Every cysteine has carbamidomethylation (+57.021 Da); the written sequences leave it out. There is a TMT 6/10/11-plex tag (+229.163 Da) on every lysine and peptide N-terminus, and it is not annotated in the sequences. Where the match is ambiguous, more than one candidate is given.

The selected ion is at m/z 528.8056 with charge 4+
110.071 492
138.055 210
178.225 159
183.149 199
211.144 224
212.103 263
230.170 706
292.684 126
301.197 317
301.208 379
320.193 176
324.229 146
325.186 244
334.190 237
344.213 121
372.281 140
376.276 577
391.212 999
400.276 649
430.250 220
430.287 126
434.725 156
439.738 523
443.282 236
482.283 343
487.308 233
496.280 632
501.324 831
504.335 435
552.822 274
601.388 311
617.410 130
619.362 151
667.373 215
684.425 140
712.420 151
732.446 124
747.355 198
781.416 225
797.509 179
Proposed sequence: NVSHNPLLLLT[Phospho]PQK [0.99]
Monoisotopic mass: 2111.1910 Da; Error: +1.1 ppm; Intensity explained: 67%; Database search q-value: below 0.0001; Source protein: Cytosolic phospholipase A2 (Pla2g4a, P47713); Protein positions: 258-271; Observed mass: 2111.193 Da; Residues the ladder does not order: S3-H4, L9-T11
Fragment ions:
110.071 492 imm(H)
138.055 210 unassigned
178.225 159 unassigned
183.149 199 internal-PL-CO
211.144 224 internal-PL
212.103 263 internal-NP
230.170 706 intact tag
292.684 126 y3-NH3++
301.197 317 y3++
301.208 379 unassigned
320.193 176 unassigned
324.229 146 internal-PLL
325.186 244 b4-H2O++
334.190 237 b4++
344.213 121 b1
372.281 140 unassigned
376.276 577 y1
391.212 999 b5++
400.276 649 unassigned
430.250 220 unassigned
430.287 126 unassigned
434.725 156 unassigned
439.738 523 b6++
443.282 236 b2
482.283 343 unassigned
487.308 233 y2-NH3
496.280 632 b7++
501.324 831 unassigned
504.335 435 y2
552.822 274 b8++
601.388 311 y3
617.410 130 y9-H3PO4++
619.362 151 unassigned
667.373 215 b4
684.425 140 y4-H3PO4
712.420 151 unassigned
732.446 124 unassigned
747.355 198 unassigned
781.416 225 b5
797.509 179 y5-H3PO4

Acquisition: Organism of origin: Mus musculus. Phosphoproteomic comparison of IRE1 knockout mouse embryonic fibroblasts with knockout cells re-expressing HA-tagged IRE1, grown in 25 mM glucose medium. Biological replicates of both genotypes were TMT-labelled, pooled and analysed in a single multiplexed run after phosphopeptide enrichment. Lysis, trypsin digestion, TMT labelling, pooling, Fe-NTA phosphopeptide enrichment; nanoLC C18 180 min gradient on Orbitrap Fusion Lumos, DDA with HCD MS2 in Orbitrap. Conditions of this sample: strain: mouse embryonic fibroblasts; material: cells; medium: 25 mM glucose medium; extract: Fe-NTA phosphopeptide enrichment; mixed genotypes: IRE1 knockout and IRE1 knockout with IRE1-HA re-expression. Digestion: trypsin. Data were collected with HCD fragmentation on Orbitrap Fusion Lumos.